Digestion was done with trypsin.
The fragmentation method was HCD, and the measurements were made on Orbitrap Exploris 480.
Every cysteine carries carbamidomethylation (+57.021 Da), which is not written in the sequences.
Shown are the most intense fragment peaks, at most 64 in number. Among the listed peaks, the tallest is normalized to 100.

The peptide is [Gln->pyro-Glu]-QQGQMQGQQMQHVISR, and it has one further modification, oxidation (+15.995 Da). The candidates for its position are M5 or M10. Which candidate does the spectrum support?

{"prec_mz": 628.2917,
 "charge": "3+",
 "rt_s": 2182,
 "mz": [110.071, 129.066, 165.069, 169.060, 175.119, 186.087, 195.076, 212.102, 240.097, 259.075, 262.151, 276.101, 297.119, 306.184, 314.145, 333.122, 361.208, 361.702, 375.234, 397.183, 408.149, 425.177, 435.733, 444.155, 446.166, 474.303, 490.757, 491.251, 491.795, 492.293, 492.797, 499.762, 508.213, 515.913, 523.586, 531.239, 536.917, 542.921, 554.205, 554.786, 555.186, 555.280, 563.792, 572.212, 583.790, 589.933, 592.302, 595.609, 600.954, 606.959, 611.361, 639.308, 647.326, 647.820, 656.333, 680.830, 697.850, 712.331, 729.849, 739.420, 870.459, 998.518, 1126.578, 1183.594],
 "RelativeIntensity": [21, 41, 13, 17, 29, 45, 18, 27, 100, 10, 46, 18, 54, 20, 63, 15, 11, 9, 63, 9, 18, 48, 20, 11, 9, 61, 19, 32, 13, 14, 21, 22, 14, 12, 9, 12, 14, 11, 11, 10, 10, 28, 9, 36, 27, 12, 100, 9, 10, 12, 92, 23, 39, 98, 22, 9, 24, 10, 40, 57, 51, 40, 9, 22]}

On the basis of y10(2+) at 592.302, y7 at 870.459 and y8 at 998.518, the site that fits is M5, not M10. The peptide is [Gln->pyro-Glu]-QQGQM[Oxidation]QGQQMQHVISR; the site is M5.

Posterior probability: 99%
Peak identities:
175.119 → y1
262.151 → y2
375.234 → y3
474.303 → y4
611.361 → y5
306.184 → y5(2+)
739.420 → y6
870.459 → y7
435.733 → y7(2+)
998.518 → y8
499.762 → y8(2+)
1126.578 → y9
563.792 → y9(2+)
1183.594 → y10
592.302 → y10(2+)
656.333 → y11(2+)
729.849 → y12(2+)
240.097 → b2
297.119 → b3
425.177 → b4
572.212 → b5
361.208 → y6-18(2+)
361.702 → y6-17(2+)
490.757 → y8-18(2+)
491.251 → y8-17(2+)
554.786 → y9-18(2+)
555.280 → y9-17(2+)
583.790 → y10-17(2+)
647.326 → y11-18(2+)
647.820 → y11-17(2+)
697.850 → y12-64(2+)
408.149 → b4-17
508.213 → b5-64
554.205 → b5-18
555.186 → b5-17
212.102 → a2
397.183 → a4
606.959 → precursor-64(3+)
186.087 → QG internal
276.101 → QM[Oxidation] internal
314.145 → QGQ internal
333.122 → GQM[Oxidation] internal
110.071 → immonium H